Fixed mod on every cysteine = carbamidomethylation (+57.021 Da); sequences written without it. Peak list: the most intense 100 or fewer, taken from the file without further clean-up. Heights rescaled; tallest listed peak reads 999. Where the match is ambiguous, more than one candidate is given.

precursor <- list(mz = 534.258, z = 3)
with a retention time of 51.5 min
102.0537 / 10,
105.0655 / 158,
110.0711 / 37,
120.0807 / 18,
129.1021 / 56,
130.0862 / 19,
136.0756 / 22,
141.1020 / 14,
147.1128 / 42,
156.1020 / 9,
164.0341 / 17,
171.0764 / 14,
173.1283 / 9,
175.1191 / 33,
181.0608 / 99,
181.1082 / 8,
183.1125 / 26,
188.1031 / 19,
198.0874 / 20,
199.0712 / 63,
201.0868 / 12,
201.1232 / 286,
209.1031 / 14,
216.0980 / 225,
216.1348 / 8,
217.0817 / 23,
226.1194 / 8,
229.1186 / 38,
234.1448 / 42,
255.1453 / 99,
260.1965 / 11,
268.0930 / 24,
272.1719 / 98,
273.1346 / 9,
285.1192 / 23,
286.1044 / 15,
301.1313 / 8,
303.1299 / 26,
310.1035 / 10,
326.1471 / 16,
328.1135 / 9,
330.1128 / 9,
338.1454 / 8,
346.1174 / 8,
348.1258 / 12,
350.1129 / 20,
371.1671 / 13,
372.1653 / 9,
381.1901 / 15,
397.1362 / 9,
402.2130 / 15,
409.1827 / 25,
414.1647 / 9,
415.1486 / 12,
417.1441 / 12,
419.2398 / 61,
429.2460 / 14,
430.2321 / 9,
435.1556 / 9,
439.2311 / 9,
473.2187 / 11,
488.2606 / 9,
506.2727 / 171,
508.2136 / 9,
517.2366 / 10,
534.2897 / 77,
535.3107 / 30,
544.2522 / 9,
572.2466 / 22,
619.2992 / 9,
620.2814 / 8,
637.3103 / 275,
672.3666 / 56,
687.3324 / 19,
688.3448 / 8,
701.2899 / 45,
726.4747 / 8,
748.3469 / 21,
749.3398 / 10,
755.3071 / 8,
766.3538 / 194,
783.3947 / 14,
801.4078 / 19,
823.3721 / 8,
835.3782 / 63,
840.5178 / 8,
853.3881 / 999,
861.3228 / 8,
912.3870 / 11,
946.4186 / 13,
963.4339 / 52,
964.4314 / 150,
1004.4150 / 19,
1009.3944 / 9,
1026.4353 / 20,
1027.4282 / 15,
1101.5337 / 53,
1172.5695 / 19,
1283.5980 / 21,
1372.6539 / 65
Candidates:
1. DLAEAHYEPNNISK, 99%
Chemical formula: C69H105N19O25
Monoisotopic mass: 1599.7529 Da
Intensity explained: 18%
Bonds covered: 7 of 13
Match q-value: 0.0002
Source protein: Dynein light chain (g.48835, A0A1B6G102)
Protein positions: 99-112
Residues whose order the peaks leave open: D1-L2, A3-E4, H6-Y7, P9-I12
Peak assignments: 147.1128 [y1]; 234.1448 [y2]; 672.3666 [y6]; 801.4078 [y7]; 1101.5337 [y9]; 1172.5695 [y10]; 1372.6539 [y12]; 229.1186 [b2]; 129.1021 [y1-H2O]; 130.0862 [y1-NH3]; 216.1348 [y2-H2O]; 783.3947 [y7-H2O]; 1283.5980 [y11-H2O]; 201.1232 [a2]; 102.0537 [immonium E]; 110.0711 [immonium H]; 136.0756 [immonium Y]
Probably co-isolated: SQSEMSFPR (2+), giving 175.1191 [y1]; 216.0980 [b2]; 272.1719 [y2]; 303.1299 [b3]; 419.2398 [y3]; 506.2727 [y4]; 637.3103 [y5]; 766.3538 [y6]; 853.3881 [y7]

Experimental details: Experimental condition: organism: Cuerna striata; material: spermatostyles (pooled from several males); extract: SDS-PAGE gel slice, in-gel tryptic digest; fraction: gel slice 3. Proteins were cut into peptides with trypsin. Run on Orbitrap Fusion Lumos.